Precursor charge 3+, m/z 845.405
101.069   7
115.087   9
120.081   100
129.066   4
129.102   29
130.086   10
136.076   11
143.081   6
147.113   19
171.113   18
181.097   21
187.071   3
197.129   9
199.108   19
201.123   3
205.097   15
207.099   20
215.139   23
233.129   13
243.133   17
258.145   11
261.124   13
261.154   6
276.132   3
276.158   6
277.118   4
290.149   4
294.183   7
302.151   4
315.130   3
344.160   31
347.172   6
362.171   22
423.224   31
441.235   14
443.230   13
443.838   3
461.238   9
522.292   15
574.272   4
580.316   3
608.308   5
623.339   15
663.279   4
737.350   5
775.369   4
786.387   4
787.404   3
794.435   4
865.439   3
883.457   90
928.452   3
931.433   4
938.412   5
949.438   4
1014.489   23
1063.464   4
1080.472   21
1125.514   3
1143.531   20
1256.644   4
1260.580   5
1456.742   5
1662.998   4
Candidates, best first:
  AAFGAGGDKSSMPTIEMPYTVFEK [0.99]
Modified residues: none | Chemical formula: C113H172N26O36S2 | Backbone bonds with an ion: 14 of 23 | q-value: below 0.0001 | Protein: Tyrosine--tRNA ligase (tyrS, A0A0B7H1I0) | Neutral mass: 2533.193 Da
Peak assignments:
y1	147.113
y2	276.158
y3	423.224
y4	522.292
y5	623.339
y7	883.457
y8	1014.489
y9	1143.531
b2	143.081
b3	290.149
b4	347.172
b9	775.369
b11	949.438
b12	1080.472
y1-18	129.102
y1-17	130.086
y2-18	258.145
y7-18	865.439
b11-18	931.433
b14-18	1260.580
a2	115.087
GA-28 internal	101.069
GA internal	129.066
PT-28 internal	171.113
PT-18 internal	181.097
TI-18 internal	197.129
PT internal	199.108
TV internal	201.123
FG internal	205.097
TI internal	215.139
PY-28 internal	233.129
IE internal	243.133
PY internal	261.124
AFG internal	276.132
FE internal	277.118
PYT-18 internal	344.160
PYT internal	362.171
PTIE internal	441.235
MPTI internal	443.230
PYTV internal	461.238
PYTVF internal	608.308
PYTVFE internal	737.350
F immonium	120.081
Y immonium	136.076

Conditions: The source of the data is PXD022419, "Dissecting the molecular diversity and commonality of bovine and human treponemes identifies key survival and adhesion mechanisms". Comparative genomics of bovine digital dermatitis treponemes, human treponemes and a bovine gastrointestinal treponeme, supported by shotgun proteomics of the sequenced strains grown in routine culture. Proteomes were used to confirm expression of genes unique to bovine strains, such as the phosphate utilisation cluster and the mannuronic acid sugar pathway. Proteins were subjected to digestion with trypsin. MS used: Q Exactive.